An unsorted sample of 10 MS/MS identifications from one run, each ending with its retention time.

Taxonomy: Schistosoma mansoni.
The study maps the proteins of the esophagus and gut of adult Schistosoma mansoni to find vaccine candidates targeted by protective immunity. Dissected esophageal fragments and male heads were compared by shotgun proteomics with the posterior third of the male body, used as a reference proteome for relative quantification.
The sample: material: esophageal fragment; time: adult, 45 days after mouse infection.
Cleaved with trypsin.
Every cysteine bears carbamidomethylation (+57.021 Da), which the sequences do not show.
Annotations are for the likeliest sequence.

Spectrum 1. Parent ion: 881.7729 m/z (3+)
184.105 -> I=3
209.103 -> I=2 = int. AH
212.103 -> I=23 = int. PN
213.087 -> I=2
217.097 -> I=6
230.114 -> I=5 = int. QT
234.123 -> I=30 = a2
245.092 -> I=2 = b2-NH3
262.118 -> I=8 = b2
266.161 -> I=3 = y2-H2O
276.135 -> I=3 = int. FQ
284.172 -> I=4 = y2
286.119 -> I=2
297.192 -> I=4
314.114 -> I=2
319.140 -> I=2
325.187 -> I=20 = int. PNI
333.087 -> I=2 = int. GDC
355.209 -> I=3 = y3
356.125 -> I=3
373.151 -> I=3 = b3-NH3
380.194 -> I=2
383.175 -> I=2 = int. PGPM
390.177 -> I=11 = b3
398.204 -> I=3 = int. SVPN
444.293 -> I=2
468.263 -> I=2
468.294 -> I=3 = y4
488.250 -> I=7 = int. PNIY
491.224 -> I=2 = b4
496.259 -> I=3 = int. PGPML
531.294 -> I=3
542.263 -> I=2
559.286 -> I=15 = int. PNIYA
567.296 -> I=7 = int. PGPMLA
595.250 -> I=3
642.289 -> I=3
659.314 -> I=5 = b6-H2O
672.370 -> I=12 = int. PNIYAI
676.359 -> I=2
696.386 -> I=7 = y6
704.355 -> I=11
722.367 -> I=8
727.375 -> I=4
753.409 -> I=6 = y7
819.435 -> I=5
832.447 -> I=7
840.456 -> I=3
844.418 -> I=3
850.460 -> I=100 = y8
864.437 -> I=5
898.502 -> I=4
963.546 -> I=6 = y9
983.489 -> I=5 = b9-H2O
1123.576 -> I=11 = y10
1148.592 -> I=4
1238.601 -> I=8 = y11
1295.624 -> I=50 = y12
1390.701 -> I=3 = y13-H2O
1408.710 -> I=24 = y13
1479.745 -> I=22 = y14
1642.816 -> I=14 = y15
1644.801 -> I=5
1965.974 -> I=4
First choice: NFQTSVPNIYAIGDCIPGPMLAHK - 99%
Retention time: 67.2 min

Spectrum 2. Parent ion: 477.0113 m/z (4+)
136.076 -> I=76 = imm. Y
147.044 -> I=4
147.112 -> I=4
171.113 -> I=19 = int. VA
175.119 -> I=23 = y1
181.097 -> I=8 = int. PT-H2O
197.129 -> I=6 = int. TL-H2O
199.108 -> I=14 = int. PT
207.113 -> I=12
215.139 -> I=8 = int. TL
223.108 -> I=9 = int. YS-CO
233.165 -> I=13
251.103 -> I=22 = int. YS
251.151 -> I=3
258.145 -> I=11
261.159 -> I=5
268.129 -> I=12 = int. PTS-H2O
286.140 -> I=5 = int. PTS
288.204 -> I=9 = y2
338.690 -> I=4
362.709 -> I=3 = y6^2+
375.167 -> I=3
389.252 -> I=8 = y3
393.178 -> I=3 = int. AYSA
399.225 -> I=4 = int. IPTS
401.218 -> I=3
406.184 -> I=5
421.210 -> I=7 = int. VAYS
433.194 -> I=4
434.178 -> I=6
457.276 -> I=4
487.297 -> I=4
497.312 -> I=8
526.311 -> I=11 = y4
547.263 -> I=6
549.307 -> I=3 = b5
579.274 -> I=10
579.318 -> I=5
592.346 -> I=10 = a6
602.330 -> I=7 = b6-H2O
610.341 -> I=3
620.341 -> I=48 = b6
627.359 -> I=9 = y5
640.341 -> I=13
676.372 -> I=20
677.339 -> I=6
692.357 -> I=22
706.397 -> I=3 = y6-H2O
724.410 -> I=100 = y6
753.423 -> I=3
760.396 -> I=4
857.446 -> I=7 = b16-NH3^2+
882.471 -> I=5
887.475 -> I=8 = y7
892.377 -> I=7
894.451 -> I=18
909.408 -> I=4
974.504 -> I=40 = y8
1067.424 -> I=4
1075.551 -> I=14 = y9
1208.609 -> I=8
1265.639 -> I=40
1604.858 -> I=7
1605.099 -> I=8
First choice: KVAYSAIPTSYPTHTLR - 99%
Retention time: 38.7 min

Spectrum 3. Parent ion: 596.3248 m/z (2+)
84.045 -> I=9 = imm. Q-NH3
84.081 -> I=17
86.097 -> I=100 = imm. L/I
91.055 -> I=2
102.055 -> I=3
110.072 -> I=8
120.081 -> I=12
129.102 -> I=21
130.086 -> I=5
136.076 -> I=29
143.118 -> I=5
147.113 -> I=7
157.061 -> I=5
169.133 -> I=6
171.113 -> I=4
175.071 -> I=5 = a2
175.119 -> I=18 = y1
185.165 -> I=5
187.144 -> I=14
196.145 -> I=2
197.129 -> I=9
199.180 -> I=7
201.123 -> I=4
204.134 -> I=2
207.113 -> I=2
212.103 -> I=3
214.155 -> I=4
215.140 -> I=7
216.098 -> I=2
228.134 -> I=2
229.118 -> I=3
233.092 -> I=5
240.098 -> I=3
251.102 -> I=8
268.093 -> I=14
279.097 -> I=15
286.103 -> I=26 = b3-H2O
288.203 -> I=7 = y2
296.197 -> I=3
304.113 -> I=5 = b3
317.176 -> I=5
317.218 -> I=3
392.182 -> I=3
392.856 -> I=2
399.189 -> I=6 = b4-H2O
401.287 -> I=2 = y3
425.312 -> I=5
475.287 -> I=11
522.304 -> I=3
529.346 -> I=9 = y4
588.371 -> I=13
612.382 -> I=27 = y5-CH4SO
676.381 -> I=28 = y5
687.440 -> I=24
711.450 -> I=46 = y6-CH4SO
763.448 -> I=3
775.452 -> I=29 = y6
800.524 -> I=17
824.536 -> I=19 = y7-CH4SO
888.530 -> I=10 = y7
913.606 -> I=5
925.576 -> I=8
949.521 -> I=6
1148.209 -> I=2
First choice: DSTLVM(ox)QLLR - 99%
Probably mixed in: YDIIVLGTGLK (2+), giving y1 147.113, b2 279.097, y3 317.218, b3 392.182, y5 475.287, y6 588.371, y7 687.440, y8 800.524, y9 913.606
Retention time: 61.0 min

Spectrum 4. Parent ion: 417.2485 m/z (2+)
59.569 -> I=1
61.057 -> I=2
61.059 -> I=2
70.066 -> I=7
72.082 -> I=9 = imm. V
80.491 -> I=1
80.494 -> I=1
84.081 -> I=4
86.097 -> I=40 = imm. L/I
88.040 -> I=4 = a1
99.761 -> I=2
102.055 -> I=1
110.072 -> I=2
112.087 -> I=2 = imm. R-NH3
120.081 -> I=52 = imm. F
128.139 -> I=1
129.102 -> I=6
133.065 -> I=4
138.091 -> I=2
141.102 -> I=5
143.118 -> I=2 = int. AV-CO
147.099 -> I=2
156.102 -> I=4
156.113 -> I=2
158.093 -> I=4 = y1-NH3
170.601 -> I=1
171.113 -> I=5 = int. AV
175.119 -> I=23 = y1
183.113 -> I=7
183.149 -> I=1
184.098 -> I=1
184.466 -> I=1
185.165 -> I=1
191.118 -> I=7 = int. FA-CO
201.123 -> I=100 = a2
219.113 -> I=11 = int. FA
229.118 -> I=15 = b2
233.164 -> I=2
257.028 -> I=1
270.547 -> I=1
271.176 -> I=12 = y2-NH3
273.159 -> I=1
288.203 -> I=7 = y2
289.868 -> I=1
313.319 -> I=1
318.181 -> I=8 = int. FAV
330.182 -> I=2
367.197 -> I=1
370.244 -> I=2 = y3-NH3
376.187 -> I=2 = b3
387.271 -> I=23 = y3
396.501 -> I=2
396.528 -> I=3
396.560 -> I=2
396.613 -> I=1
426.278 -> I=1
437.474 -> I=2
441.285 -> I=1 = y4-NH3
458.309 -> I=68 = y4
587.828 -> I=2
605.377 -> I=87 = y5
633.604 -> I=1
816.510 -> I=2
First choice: DLFAVLR - 99%
Retention time: 64.5 min

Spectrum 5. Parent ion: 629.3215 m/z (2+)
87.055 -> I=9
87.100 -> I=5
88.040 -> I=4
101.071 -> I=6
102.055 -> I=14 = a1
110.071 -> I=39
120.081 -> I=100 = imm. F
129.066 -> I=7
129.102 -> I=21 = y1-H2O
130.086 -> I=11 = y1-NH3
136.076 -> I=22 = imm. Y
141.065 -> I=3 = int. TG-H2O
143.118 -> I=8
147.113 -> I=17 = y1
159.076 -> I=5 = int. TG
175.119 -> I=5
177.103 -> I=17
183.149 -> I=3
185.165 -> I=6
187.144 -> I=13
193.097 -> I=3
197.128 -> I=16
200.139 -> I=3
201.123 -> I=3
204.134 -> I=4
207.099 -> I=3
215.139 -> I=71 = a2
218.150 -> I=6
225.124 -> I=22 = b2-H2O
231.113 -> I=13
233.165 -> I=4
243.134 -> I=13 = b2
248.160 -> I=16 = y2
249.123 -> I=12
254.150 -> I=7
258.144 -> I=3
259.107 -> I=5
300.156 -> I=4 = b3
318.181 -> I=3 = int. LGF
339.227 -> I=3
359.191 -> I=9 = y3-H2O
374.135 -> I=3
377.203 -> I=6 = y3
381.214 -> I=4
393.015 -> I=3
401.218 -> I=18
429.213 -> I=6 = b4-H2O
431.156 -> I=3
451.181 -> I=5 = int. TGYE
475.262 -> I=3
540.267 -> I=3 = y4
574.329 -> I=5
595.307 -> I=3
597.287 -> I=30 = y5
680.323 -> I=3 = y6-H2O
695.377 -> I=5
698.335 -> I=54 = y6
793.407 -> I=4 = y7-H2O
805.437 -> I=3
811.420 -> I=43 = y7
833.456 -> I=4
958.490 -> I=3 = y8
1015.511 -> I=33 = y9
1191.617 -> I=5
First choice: ELGFLTGYETK - 99%
Retention time: 55.8 min

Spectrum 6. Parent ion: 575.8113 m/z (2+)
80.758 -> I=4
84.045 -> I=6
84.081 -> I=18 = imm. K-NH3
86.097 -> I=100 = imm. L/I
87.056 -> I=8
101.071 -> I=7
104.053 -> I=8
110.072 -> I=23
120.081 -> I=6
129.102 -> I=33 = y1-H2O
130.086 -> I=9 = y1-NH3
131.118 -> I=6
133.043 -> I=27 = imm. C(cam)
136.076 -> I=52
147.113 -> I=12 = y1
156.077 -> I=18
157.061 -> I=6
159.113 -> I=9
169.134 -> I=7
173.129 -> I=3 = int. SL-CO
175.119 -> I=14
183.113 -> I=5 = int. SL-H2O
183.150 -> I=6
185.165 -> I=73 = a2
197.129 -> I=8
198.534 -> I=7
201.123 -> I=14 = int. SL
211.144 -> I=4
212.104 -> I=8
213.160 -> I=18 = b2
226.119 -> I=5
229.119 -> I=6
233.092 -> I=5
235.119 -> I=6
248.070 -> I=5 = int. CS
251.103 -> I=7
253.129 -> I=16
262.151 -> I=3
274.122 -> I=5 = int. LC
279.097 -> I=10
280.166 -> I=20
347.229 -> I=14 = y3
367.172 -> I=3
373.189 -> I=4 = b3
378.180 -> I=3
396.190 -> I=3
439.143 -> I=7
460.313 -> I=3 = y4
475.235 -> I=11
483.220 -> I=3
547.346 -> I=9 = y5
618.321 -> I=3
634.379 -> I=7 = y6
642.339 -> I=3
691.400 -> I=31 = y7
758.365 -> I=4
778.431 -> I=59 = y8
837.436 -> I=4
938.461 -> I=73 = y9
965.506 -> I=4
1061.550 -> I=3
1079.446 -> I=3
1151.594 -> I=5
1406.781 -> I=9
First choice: VLCSGSSLSLK - 99%
Retention time: 37.4 min

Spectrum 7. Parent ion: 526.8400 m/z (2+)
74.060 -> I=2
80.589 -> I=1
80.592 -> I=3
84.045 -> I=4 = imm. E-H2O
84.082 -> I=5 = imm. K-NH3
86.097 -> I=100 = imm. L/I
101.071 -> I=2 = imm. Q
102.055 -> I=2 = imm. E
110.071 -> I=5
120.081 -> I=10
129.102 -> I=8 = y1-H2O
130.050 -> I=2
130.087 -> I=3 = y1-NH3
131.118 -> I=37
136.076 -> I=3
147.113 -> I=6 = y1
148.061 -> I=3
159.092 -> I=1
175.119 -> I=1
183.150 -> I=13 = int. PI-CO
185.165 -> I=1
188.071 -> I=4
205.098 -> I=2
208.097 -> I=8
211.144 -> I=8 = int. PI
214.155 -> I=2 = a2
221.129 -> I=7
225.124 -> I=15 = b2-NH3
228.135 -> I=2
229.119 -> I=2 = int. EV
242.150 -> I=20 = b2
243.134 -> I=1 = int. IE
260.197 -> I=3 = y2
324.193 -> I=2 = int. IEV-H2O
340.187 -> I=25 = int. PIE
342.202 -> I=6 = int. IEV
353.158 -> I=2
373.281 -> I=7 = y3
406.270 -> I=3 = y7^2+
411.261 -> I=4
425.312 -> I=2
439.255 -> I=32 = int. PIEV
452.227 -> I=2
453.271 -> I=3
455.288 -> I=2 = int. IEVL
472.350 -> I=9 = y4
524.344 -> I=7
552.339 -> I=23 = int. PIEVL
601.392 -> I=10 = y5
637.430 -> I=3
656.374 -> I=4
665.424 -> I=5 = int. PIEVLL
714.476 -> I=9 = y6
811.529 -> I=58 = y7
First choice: LQPIEVLLK - 99%
Retention time: 58.9 min

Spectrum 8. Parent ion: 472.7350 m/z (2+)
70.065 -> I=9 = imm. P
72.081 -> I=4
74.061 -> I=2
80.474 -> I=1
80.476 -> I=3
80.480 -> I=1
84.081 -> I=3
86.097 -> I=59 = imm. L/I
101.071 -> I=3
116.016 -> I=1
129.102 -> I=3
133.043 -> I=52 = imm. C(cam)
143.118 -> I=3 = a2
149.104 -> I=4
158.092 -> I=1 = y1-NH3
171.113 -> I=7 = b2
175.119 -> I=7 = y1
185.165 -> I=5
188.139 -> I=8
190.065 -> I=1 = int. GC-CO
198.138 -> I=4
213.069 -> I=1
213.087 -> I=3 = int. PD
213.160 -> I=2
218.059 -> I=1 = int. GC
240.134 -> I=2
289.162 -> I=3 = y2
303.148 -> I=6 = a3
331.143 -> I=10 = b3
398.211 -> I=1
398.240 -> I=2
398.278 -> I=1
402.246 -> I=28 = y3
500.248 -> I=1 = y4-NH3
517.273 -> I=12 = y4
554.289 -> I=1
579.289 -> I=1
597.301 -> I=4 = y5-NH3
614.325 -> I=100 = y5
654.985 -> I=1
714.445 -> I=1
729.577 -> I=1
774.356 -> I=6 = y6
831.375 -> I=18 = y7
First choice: LGCPDLNR - 99%
Retention time: 29.2 min

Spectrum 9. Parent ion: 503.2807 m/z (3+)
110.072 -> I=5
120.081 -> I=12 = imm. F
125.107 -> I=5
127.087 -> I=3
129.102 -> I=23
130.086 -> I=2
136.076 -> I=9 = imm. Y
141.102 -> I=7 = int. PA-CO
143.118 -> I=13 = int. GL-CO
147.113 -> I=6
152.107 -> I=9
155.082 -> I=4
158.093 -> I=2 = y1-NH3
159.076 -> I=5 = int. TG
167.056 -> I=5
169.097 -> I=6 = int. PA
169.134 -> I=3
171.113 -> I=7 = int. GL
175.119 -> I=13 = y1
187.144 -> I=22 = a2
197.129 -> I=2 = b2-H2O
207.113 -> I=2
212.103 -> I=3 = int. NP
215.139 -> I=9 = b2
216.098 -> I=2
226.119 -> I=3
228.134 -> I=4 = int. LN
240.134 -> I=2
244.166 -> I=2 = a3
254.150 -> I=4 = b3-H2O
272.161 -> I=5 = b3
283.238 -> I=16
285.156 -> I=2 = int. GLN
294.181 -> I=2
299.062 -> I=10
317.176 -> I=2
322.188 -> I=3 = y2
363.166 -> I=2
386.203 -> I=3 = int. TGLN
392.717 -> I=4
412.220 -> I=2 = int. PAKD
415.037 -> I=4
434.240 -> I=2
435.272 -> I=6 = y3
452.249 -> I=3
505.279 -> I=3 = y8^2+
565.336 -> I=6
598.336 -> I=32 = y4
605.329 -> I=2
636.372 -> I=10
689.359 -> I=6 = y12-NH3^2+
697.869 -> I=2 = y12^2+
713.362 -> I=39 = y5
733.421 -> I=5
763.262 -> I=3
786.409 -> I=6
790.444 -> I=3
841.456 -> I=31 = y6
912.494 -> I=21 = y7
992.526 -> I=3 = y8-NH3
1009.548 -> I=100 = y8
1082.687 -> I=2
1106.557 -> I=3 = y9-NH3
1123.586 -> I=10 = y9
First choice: LTGLNPAKDYLFR - 99%
Probably mixed in: YKEALLGPALGTFK (3+), giving y1 147.113, y2 294.181, y4 452.249, y5 565.336, b5 605.329, y6 636.372, y7 733.421, y8 790.444
Retention time: 52.6 min

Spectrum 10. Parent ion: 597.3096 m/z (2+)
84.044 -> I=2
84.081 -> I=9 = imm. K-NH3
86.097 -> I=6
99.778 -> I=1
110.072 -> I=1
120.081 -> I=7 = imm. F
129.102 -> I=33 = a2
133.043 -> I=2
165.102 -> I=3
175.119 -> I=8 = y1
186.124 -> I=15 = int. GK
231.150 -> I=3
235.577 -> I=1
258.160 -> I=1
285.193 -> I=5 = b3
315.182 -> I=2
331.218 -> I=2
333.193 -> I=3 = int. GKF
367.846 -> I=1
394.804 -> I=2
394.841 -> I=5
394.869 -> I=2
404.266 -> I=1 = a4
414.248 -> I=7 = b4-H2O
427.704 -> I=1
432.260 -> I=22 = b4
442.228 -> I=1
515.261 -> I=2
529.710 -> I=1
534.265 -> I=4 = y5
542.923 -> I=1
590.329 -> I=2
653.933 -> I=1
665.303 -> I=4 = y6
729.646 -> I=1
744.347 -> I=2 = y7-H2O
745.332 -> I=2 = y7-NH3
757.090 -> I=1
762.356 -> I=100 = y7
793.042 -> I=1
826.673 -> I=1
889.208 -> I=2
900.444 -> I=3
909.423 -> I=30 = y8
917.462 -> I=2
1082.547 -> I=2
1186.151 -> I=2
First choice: VGKFPMSANSR - 99%
Retention time: 27.8 min